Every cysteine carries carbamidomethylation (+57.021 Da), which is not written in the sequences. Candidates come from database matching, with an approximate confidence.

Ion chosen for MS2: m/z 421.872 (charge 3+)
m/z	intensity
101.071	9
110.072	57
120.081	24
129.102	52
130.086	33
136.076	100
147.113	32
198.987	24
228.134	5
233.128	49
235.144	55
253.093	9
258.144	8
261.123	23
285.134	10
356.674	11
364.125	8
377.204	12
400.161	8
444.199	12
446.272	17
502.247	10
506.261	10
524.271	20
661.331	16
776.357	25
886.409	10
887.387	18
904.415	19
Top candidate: PYVQDHFTEK
How sure: confident, 99%
Runners-up: none in contention
Modifications: none
Calculated mass: 1262.5932 Da
Matched intensity: 79%
Backbone bonds with an ion: 7 of 9
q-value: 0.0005
Source protein: Secretoglobin family 2A member 2 (Scgb2a2, P02780)
Residues: 49-58
Protein's organism: Rattus norvegicus
Fragment ions: 101.07 -> Imm-Q, 110.07 -> Imm-H, 120.08 -> Imm-F, 129.10 -> y1-18, 130.09 -> y1-17, 136.08 -> Imm-Y, 147.11 -> y1, 228.13 -> internal VQ, 233.13 -> a2, 253.09 -> internal DH, 258.14 -> y2-18, 261.12 -> b2, 285.13 -> internal HF, 377.20 -> y3, 400.16 -> internal DHF, 502.25 -> y8(2+), 506.26 -> y4-18, 524.27 -> y4, 661.33 -> y5, 776.36 -> y6, 886.41 -> y7-18, 904.42 -> y7

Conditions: The sample was obtained from Rattus norvegicus. The sample: method: nanoLC-MS/MS, data-dependent acquisition, label-free. The protease here was trypsin.